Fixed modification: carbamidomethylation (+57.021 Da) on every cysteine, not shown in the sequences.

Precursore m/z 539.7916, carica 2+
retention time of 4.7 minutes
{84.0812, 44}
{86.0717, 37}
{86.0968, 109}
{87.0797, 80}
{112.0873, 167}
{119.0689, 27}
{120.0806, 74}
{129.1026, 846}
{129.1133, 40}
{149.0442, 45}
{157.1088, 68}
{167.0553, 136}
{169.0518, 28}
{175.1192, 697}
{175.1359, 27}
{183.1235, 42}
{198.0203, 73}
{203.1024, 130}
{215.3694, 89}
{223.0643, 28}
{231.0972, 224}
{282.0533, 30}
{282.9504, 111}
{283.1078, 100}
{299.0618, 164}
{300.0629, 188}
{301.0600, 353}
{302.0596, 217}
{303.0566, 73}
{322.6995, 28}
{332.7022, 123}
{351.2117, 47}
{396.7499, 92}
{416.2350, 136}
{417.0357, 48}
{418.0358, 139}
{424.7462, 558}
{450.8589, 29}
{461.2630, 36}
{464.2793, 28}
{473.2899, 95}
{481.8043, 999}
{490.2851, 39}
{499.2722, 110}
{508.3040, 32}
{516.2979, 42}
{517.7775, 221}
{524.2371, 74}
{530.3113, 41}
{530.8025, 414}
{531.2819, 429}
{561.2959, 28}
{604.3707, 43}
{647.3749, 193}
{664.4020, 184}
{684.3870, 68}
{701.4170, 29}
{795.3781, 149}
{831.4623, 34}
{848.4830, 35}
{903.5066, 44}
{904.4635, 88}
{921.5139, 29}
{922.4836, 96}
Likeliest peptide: TEFGKGGARR (confident, 99%)
Modifications: none
Formula: C45H75N17O14
Calculated monoisotopic mass: 1077.5679 Da
Precursor mass error: +0.7 ppm
Matched intensity: 34%
Backbone bonds with an ion: 5 of 9
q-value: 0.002
Measured neutral mass: 1077.569 Da
Order not fixed by the main ion series: T1-E2, G6-R9
Peak annotations:
175.12: y1+
424.75: y8++
531.28: parent-NH3++
231.10: b2+
112.09: imm. R-NH3
416.24: y8-NH3++
203.10: a2+
499.27: y5-NH3+
904.46: b9+
120.08: imm. F
684.39: y7-NH3+
157.11: y1-H2O+
351.21: y7++
84.08: imm. K-NH3
516.30: y5+
129.11: imm. R
848.48: y8+
831.46: y8-NH3+
701.42: y7+
322.70: y6++

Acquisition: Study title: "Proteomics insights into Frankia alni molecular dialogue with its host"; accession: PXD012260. Source organism: Frankia alni ACN14a. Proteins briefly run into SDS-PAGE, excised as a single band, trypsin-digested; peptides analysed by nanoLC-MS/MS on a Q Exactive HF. Recorded for this sample: strain: ACN14a. Proteins were cut into peptides with trypsin.